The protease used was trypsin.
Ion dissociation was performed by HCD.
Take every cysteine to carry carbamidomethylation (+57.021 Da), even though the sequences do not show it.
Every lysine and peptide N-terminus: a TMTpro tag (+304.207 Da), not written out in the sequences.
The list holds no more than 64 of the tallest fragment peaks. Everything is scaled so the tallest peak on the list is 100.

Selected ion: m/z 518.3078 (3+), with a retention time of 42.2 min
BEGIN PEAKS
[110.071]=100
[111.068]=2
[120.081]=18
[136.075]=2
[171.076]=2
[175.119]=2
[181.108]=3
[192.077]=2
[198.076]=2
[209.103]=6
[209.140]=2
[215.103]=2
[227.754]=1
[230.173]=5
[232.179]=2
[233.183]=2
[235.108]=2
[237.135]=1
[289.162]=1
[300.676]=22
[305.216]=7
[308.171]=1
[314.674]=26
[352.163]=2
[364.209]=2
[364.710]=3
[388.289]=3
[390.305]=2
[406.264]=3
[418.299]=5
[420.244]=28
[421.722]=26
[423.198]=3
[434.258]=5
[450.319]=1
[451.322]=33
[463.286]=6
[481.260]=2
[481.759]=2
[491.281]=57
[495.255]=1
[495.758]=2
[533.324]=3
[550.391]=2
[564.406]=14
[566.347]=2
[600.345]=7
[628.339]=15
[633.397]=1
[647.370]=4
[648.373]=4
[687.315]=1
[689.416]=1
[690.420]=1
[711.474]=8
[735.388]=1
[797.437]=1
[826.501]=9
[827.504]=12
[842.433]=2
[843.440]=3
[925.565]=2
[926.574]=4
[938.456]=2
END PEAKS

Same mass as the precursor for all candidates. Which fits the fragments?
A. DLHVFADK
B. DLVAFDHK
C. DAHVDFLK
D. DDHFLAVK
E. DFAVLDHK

Option C: DAHVDFLK.

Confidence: very likely, 90%
Peak labels:
- 110.071: Imm-H
- 120.081: Imm-F
- 181.108: internal AH-CO
- 209.103: internal AH
- 209.140: internal HV-CO
- 215.103: internal VD
- 237.135: internal HV
- 305.216: whole tag
- 308.171: internal AHV
- 314.674: b3²⁺
- 352.163: internal HVD
- 364.209: b4²⁺
- 420.244: b1
- 421.722: b5²⁺
- 423.198: internal AHVD
- 451.322: y1
- 463.286: y5²⁺
- 491.281: b2
- 495.255: b6²⁺
- 564.406: y2
- 600.345: a3
- 628.339: b3
- 711.474: y3
- 826.501: y4
- 842.433: b5
- 925.565: y5